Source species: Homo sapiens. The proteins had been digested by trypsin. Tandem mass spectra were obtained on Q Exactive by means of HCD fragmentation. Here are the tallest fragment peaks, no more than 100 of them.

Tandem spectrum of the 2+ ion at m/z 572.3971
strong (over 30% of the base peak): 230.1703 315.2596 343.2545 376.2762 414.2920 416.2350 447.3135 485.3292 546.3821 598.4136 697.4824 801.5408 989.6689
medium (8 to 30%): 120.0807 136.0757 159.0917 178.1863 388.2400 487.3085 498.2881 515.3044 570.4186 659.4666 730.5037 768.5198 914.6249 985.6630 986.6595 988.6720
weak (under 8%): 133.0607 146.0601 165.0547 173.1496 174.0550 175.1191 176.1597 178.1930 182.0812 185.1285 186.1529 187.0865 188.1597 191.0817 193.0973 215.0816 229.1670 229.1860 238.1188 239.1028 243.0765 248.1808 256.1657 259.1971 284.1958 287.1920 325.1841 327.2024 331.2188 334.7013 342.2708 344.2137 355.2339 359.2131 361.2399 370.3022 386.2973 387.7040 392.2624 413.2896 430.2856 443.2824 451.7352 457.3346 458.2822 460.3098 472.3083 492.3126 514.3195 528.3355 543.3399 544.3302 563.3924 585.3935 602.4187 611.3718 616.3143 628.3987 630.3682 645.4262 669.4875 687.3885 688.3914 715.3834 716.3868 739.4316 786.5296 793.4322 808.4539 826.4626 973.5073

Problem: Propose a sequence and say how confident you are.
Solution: (tmt)-LAAIVAK(tmt)
Conf.: 0.99

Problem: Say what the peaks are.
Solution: internal AI 185.1285 | whole tag 230.1703 | internal AAI 256.1657 | internal AIV 284.1958 | a1 315.2596 | b1 343.2545 | internal AAIV 355.2339 | y1 376.2762 | a2 386.2973 | b2 414.2920 | y2-NH3 430.2856 | y2 447.3135 | a3 457.3346 | b3 485.3292 | y3 546.3821 | parent-H2O++ 563.3924 | a4 570.4186 | b4 598.4136 | y4 659.4666 | a5 669.4875 | b5 697.4824 | y5 730.5037 | b6 768.5198 | y6 801.5408

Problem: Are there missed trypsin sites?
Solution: None were missed.

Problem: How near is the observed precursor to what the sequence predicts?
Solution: The computed m/z is 572.3969; the error is therefore +0.3 ppm.

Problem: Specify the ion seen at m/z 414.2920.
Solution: m/z 414.2920 represents b2, namely the first 2 residues (LA), charge 1+.

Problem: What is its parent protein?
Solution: Large ribosomal subunit protein uL13 (RPL13A, P40429), residues 19 to 25.